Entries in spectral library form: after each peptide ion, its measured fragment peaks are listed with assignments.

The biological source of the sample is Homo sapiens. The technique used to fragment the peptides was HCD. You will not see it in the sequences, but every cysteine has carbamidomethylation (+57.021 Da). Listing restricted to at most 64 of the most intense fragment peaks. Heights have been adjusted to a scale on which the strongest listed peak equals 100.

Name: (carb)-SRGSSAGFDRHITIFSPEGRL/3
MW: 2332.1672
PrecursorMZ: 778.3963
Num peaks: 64
110.072 4 imm(H)
115.087 28
134.994 4
158.093 42
211.651 19
211.658 41
211.675 5
211.680 5
226.119 9
244.129 4
269.125 12
287.135 12
327.131 10
344.157 13
345.224 17 y3+
413.178 4
414.162 9
431.189 10
571.320 30 y5+
587.273 9
592.757 15 b11-NH3++
593.259 17 b11-NH3++ isotope
601.271 37 b11++
636.309 8
643.816 8
644.319 10
649.300 18 b12-NH3++
657.813 32 b12++
658.353 37 y6+
683.017 13 y19+++
690.818 8
699.333 14 b13-H2O++
708.337 18 b13++
713.401 18 y12++
729.703 16
730.372 10
735.381 8
735.714 15
742.367 4
747.363 9
755.874 16 b14-H2O++
758.389 4
760.382 8
764.057 34
764.879 9 b14++
765.380 10 b14++ isotope
766.717 20
771.415 8
772.392 10 precursor-H2O+++
772.718 100 precursor-NH3+++
805.421 55 y7+
817.413 12
838.414 14 b15++
872.962 39 y15++
908.480 19 y16++
908.981 32 y16++ isotope
918.505 27 y8+
951.996 27 y17++
952.497 38 y17++ isotope
995.516 33 y18++
1015.015 9 y19-H2O++
1019.553 92 y9+
1024.023 86 y19++
1201.532 11
Estimated probability: 0.99

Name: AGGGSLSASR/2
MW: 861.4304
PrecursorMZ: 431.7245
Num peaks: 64
129.067 19 b2+
141.067 4
172.073 3 int. GGG
175.120 3 y1+
183.114 2
186.089 8 b3+
198.089 2
202.084 3 int. GGS
208.954 20
210.089 2
210.952 14
215.116 3 a4+
241.095 3
243.110 6 b4+
245.127 2 y2-NH3+
254.150 2
259.105 2 int. GGGS
262.153 7 y2+
267.110 3
284.136 3
295.106 6
297.160 2
301.669 11 y6-H2O++
310.299 2
311.173 3
312.133 8 b5-H2O+
318.925 2
320.922 6
326.185 2
330.145 3 b5+
330.180 8 y7-H2O++
330.952 3
333.190 22 y3+
337.153 3
344.979 8
349.683 2
354.179 3
358.691 2 y8-H2O++
359.196 6 int. SLSA
360.032 2
361.028 19
378.197 2
385.186 2
387.200 14 y9-H2O++
396.205 2 y9++
397.220 2
401.197 2
402.214 2 y4-H2O+
403.200 2 y4-NH3+
415.039 2
415.233 2
420.222 100 y4+
422.222 2
422.720 4 precursor-H2O++
533.307 50 y5+
533.386 2
595.113 2
620.339 26 y6+
677.361 28 y7+
716.371 8 y8-H2O+
734.384 48 y8+
773.395 3 y9-H2O+
791.261 2
791.402 39 y9+
Estimated probability: 0.99

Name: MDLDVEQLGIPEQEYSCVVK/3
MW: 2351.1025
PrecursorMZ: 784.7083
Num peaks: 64
101.071 19 imm(Q)
102.055 15 imm(E)
104.053 14 imm(M)
120.081 10
129.066 11
129.103 20 y1-H2O+
130.087 17 y1-NH3+
131.070 10
133.043 9 imm(C(cam))
133.086 100
136.076 32 imm(Y)
143.118 14
147.113 35 y1+
177.112 28
187.108 10 int. DV-CO
199.108 67 int. PE-CO
201.124 14 int. DL-CO
215.103 11 int. DV
219.080 10 a2+
227.103 78 int. PE
229.119 22 int. DL
230.116 8 int. EQ-CO
240.098 33 int. EQ-H2O
242.150 8 int. QL
246.181 28 y2+
247.075 31 b2+
248.073 9
258.109 31 int. EQ
299.173 8 int. QLG
328.186 8 int. LDV
344.146 31 int. DLD
345.250 10 y3+
347.136 11 int. SCV
353.181 12
355.161 52 int. PEQ
357.175 13 int. VEQ
360.160 11 b3+
410.202 9
443.214 14 int. DLDV
472.203 9 int. DVEQ
475.187 35 b4+
484.204 31 int. PEQE
497.736 10 y8-H2O++
505.281 19 y4+
543.249 10
574.250 22 b5+
585.286 11
592.312 35 y5+
610.783 8 y10-H2O++
611.273 12 y10-NH3++
619.272 8
619.791 42 y10++
647.269 18 int. PEQEY
703.296 14 b6+
755.378 46 y6+
813.348 11 b7-H2O+
831.349 20 b7+
884.417 30 y7+
894.331 9
995.455 24 y8-NH3+
1001.463 12 b9+
1012.479 34 y8+
1141.517 22 y9+
1238.575 69 y10+
Estimated probability: 0.99

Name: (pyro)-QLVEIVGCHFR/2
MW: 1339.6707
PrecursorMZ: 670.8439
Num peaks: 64
102.055 12 imm(E)
110.072 8 imm(H)
120.081 58 imm(F)
129.102 12 int. VG-CO
130.086 4
133.043 3 imm(C(cam))
136.076 6
147.112 7
157.097 3 int. VG
175.119 11 y1+
185.165 2
197.129 11 a2+
201.124 4 int. VE-CO
215.139 14 int. EI-CO
219.149 42
225.123 4 b2+
228.134 4
229.118 41 int. VE
233.164 4
243.134 8 int. EI
244.165 15
247.144 31
249.124 3
277.119 12
288.135 7
296.197 23 a3+
316.129 8
322.187 10 y2+
324.192 57 b3+
338.653 5 y5++
342.201 7 int. LVE
350.135 2
358.140 3
376.187 16
388.187 13 y6++
390.202 4
404.196 16
425.238 4 a4+
444.728 7 y7++
453.234 48 b4+
459.247 9 y3+
461.257 6
500.244 11 y8-H2O++
503.267 11
509.251 7 y8++
538.323 5 a5+
566.317 10 b5+
618.292 5
619.274 10 y4+
659.276 4 y5-NH3+
676.298 100 y5+
705.322 17
758.339 4 y6-NH3+
775.366 97 y6+
852.390 27
888.450 35 y7+
921.510 12
965.476 16
999.483 3 y8-H2O+
1000.474 4 y8-NH3+
1017.492 27 y8+
1032.547 4
1076.505 4
1094.515 16
Estimated probability: 0.99

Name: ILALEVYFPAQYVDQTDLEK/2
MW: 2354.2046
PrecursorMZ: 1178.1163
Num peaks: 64
120.081 4 imm(F)
136.076 13 imm(Y)
147.113 4 y1+
157.134 4 int. LA-CO
175.120 3
185.129 13 int. LA
199.182 5 a2+
227.176 20 b2+
235.109 4
243.134 18 int. LE
254.152 5
297.157 5 int. PAQ
298.213 40 b3+
301.189 4
314.172 19 int. ALE
338.208 3
342.203 11 int. LEV
366.148 5
374.170 4
389.241 4 y3+
397.284 4
399.263 4
411.298 7 b4+
413.242 22 int. ALEV
424.223 5
427.256 32 int. LALE
481.303 5
498.330 6
504.268 6 y4+
508.980 4
512.343 6 a5+
515.242 4
526.325 34
540.339 16 b5+
576.309 6
605.314 7 y5+
611.419 4 a6+
639.410 14 b6+
674.313 5 int. PAQYVD
689.389 27
703.400 5
721.434 4
733.371 13 y6+
737.388 4
757.463 5
802.475 6 b7+
836.456 7
848.402 23 y7+
850.469 7
854.655 5
918.457 5
947.465 8 y8+
949.546 7 b8+
961.522 7
1018.442 4
1110.541 14 y9+
1116.022 4
1310.625 5
1406.683 100 y12+
1553.743 39 y13+
1716.815 26 y14+
1717.797 22
1718.780 10
1815.891 6 y15+
Estimated probability: 0.99